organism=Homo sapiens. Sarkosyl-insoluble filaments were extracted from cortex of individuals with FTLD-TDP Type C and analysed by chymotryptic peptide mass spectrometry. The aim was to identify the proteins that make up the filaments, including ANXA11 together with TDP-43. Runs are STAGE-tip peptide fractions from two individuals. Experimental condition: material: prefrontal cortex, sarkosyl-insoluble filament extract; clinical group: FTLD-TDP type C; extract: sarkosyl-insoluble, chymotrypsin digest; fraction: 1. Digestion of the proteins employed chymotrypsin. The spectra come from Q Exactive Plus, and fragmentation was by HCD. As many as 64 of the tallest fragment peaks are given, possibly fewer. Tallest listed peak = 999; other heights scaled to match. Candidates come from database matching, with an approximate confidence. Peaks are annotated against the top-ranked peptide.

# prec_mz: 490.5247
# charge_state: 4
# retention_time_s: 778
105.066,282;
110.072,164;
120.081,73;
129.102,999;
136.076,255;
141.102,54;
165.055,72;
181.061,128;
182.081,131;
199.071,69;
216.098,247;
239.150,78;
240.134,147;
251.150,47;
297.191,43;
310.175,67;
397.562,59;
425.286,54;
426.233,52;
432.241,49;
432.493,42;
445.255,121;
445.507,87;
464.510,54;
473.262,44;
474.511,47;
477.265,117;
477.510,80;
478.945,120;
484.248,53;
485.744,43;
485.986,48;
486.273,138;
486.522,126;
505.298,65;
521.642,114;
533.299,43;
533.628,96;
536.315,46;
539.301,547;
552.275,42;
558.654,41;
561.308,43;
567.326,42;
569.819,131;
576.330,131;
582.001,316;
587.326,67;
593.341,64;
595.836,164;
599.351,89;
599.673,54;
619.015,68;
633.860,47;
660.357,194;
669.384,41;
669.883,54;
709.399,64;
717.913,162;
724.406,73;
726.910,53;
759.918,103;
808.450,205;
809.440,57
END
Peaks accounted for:
182.081 y1+
310.175 y2+
552.275 y4+
567.326 y9++
595.836 y10++
397.562 y10+++
660.357 y11++
724.406 y12++
759.918 y13++
808.450 y14++
539.301 y14+++
582.001 y15+++
216.098 b2+
593.341 b16+++
432.241 y7-NH3++
587.326 y10-NH3++
199.071 b2-NH3+
486.273 precursor-NH3++++
297.191 int KPA
425.286 int KPAK
426.233 int PAKE
136.076 Y immonium
486.522 precursor-NH3++++ isotope
Suggested sequence: SQKPAKEGPRLSKNQKY
Est. probability: 99%
PTMs: none
Formula: C85H143N27O26
Calculated mass: 1958.0698 Da
Precursor error: -0.0 ppm
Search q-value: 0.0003
Species: Homo sapiens
Neutral mass: 1958.070 Da
Order taken from the database: S1-Q2, P9-K13, N14-Q15